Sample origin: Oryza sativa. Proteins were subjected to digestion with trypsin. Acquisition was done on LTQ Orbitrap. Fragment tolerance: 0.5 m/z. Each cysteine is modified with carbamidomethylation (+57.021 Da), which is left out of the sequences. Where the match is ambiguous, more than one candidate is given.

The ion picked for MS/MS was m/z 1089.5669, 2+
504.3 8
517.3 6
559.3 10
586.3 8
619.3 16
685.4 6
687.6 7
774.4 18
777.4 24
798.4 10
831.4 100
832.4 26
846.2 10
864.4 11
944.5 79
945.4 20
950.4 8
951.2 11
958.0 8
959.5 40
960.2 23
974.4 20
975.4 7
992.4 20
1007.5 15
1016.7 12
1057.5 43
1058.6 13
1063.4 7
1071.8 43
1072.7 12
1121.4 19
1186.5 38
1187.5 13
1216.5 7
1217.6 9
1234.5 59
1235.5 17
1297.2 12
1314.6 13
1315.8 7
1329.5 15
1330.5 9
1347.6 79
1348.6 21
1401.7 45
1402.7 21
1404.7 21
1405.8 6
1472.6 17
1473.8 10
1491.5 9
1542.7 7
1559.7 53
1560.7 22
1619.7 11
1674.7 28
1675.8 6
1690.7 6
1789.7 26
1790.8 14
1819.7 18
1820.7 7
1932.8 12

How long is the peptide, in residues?
20 residues in total.

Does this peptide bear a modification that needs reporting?
No, there is none to report.

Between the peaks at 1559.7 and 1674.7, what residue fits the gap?
The two peaks differ by 115.0; this matches aspartate (D), residue mass 115.0.

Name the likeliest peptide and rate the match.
{"FLKDDSASQEILGSQAELVK": "99%"}

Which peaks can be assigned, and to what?
831.4: y8
944.5: y9
1347.6: b12
1234.5: b11
1559.7: y15
1401.7: y13
1057.5: y10
959.5: y18++
1186.5: y11
1674.7: y16
832.4: y8 isotope
1789.7: y17
777.4: b7
1560.7: y15 isotope
1348.6: b12 isotope
1404.7: b13
1402.7: y13 isotope
974.4: b9-H2O
945.4: y9 isotope
992.4: b9
1121.4: b10
774.4: y7
1819.7: b17
1472.6: y14
1235.5: b11 isotope
619.3: b5
1329.5: b12-H2O
1790.8: y17 isotope
1058.6: y10 isotope
1314.6: y12
1187.5: y11 isotope
1932.8: b18
1619.7: b15
864.4: b8
846.2: b8-H2O
1473.8: y14 isotope
559.3: y5
1491.5: b14
1217.6: b11-NH3
1330.5: b12-H2O isotope
950.4: y18-H2O++
958.0: b18-H2O++
504.3: b4
1820.7: b17 isotope
1216.5: b11-H2O
1542.7: y15-NH3
1405.8: b13 isotope
1675.8: y16 isotope
1690.7: b16

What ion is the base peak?
Assignment for m/z 831.4: y8, i.e. the last 8 residues (GSQAELVK), charge 1+.

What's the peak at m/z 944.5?
You are looking at y9 at m/z 944.5, which corresponds to the last 9 residues (LGSQAELVK), charge 1+.

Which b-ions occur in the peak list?
b4, b5, b7, b8, b9, b10, b11, b12, b13, b14, b15, b16, b17 and b18.

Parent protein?
RNA helicase (OsJ_05035, B9F1R2), residues 847 to 866.